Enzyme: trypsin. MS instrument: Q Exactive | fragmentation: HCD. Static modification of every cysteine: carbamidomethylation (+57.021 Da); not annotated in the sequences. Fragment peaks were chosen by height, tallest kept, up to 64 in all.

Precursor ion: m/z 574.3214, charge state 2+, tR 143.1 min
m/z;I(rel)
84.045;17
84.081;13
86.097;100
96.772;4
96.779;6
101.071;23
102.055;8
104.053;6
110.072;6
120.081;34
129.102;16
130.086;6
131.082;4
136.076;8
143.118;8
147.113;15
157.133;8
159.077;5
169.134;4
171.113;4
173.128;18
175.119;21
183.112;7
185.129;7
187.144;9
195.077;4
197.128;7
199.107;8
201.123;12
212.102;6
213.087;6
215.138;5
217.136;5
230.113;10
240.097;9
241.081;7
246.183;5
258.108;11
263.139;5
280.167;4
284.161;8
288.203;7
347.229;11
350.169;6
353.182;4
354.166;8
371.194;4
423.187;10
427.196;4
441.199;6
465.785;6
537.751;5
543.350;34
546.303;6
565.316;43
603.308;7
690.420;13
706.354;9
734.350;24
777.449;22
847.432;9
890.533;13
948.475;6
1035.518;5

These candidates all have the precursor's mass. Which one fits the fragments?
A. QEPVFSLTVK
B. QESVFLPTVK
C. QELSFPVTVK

C

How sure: confident, 99%
Marked peaks: E-18 immonium (84.045), K-17 immonium (84.081), L/I immonium (86.097), a1 (101.071), E immonium (102.055), F immonium (120.081), y1-18 (129.102), y1-17 (130.086), y1 (147.113), int. PV-28 (169.134), int. LS-28 (173.128), int. LS-18 (183.112), int. PV (197.128), int. LS (201.123), a2 (230.113), b2-18 (240.097), b2-17 (241.081), y2 (246.183), b2 (258.108), y3 (347.229), b3-18 (353.182), b3-17 (354.166), b3 (371.194), b4-17 (441.199), y5 (543.350), parent-18^2 (565.316), y6 (690.420), y7 (777.449), y8 (890.533)